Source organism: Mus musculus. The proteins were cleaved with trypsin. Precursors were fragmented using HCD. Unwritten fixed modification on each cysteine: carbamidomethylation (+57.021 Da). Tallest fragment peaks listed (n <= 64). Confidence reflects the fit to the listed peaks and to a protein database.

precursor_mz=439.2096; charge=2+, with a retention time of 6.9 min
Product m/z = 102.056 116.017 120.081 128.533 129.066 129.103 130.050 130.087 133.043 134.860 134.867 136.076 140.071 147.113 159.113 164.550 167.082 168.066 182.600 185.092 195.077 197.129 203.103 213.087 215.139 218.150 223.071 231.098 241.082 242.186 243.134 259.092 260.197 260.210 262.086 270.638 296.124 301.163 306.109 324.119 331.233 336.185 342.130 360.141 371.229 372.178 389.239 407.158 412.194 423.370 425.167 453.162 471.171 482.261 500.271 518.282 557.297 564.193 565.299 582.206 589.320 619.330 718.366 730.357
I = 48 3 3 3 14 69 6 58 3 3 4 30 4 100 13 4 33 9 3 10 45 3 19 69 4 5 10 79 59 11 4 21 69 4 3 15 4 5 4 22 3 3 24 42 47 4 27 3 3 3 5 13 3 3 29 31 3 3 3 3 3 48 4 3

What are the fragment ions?
147.113 is y1 | 260.197 is y2 | 389.239 is y3 | 518.282 is y4 | 619.330 is y5 | 259.092 is b2 | 360.141 is b3 | 129.103 is y1-H2O | 130.087 is y1-NH3 | 242.186 is y2-H2O | 371.229 is y3-H2O | 500.271 is y4-H2O | 301.163 is y5-H2O^2 | 730.357 is y6-H2O | 241.082 is b2-H2O | 342.130 is b3-H2O | 471.171 is b4-H2O | 102.056 is a1 | 231.098 is a2 | 215.139 is internal EL-CO | 243.134 is internal EL | 372.178 is internal EEL

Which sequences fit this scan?
1) EETEELK [firm]

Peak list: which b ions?
b2 and b3.

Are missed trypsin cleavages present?
No missed sites.